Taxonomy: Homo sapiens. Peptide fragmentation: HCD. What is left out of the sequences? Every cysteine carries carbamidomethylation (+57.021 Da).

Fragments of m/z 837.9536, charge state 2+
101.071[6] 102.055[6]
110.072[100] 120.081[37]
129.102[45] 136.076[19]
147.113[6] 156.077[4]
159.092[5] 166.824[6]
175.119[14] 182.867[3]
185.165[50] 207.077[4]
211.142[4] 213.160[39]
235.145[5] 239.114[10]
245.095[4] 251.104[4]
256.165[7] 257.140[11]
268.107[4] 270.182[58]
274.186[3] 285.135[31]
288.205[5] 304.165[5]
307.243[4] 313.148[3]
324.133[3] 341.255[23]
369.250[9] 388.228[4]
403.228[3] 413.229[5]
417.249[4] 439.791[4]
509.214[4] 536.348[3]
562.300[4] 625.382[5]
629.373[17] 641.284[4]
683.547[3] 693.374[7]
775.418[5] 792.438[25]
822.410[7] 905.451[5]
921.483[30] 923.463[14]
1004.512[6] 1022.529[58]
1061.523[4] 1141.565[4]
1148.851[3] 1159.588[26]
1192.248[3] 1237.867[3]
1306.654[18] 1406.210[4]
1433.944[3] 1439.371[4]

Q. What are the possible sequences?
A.
1) LVGVFHTEYGALNRV [0.99]

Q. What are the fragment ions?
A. 102.055 = imm E, 110.072 = imm H, 120.081 = imm F, 136.076 = imm Y, 185.165 = a2, 213.160 = b2, 239.114 = int. HT, 256.165 = int. VGV, 257.140 = int. FH-CO, 270.182 = b3, 274.186 = y2, 285.135 = int. FH, 304.165 = int. GVF, 341.255 = a4, 369.250 = b4, 388.228 = y3, 629.373 = y6, 775.418 = y7-NH3, 792.438 = y7, 921.483 = y8, 1004.512 = y9-H2O, 1022.529 = y9, 1159.588 = y10, 1306.654 = y11

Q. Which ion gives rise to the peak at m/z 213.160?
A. m/z 213.160 represents b2, namely the first 2 residues (LV), charge 1+.